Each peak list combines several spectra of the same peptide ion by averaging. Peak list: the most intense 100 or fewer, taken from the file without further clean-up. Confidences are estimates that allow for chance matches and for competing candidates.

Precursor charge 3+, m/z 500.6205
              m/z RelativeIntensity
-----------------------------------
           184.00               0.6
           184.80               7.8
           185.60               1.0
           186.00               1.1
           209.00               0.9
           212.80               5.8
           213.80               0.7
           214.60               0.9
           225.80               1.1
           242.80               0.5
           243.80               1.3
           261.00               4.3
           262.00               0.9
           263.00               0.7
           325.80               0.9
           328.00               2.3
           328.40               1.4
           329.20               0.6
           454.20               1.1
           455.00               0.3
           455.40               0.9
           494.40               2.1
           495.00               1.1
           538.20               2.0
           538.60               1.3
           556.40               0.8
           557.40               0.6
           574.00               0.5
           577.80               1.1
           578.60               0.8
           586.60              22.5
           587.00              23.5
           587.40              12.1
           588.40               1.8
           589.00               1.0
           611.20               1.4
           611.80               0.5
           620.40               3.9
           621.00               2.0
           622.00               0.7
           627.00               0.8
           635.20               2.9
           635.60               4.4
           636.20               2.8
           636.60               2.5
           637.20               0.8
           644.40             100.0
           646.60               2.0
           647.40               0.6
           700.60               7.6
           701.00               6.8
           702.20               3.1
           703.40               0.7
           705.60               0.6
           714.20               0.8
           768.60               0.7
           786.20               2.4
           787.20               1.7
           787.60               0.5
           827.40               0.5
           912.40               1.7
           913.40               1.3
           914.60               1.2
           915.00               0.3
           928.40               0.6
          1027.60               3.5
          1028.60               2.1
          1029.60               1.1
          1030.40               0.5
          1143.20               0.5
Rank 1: VIDPFTIKPLDNK, almost certain, 99%
PTMs: none
Molecular formula: C70H114N16O20
Calculated monoisotopic mass: 1498.8395 Da
Matched intensity: 55%
Order not fixed by the main ion series: F5-I7, K8-D11, N12-K13
Fragment assignments:
m/z 261.00: y2
m/z 538.20: y9++
m/z 587.00: y10++
m/z 644.40: y11++
m/z 700.60: y12++
m/z 328.00: b3
m/z 786.20: b7
m/z 620.40: b11++
m/z 635.20: y11-H2O++

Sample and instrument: Taxonomy: Danio rerio. The spectra were recorded with CID fragmentation. MS2 resolution: low (0.5 m/z tolerance).